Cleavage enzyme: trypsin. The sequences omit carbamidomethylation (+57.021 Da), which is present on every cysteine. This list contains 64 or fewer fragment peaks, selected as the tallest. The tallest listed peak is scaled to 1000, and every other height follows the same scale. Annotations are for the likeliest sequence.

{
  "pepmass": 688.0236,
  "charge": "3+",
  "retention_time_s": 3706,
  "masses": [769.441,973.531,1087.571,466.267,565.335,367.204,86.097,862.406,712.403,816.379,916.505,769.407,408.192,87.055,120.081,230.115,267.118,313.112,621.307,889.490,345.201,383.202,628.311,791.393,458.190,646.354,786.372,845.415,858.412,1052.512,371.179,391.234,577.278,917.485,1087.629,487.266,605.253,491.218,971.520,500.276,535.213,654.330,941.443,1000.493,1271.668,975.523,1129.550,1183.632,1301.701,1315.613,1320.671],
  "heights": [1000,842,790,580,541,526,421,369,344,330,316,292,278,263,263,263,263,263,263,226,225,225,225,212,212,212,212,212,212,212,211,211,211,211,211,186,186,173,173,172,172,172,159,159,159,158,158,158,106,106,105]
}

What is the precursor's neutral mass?
Using (m/z − 1.00728) × 3, the mass is 2061.049 Da.

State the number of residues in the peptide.
Residues: 19.

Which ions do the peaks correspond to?
367.204	y3 +GYK
466.267	y4 +V
565.335	y5 +V
712.403	y6 +F
769.441	y7 +G
916.505	y8 +F
973.531	y9 +G
487.266	y9++
1087.571	y10 +N
1271.668	y12 +AI
628.311	b6
862.406	b8 +YA
1183.632	y11-NH3
1129.550	b11-NH3
86.097	immonium L/I
87.055	immonium N
120.081	immonium F

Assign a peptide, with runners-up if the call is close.
GLSNQQYAINGFGFVVGYK
Posterior probability: 99%

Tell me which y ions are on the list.
y3, y4, y5, y6, y7, y8, y9, y10 and y12.

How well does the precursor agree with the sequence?
Error +8.2 ppm vs. calculated m/z 688.0179.

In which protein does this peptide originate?
Membrane protein (AA977_00640, A0A1A9HD95, Helicobacter pylori), residues 103 to 121; number of other genes with the same peptide: 25.

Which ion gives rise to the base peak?
m/z 769.441: y7, the last 7 residues (GFVVGYK), charge 1+.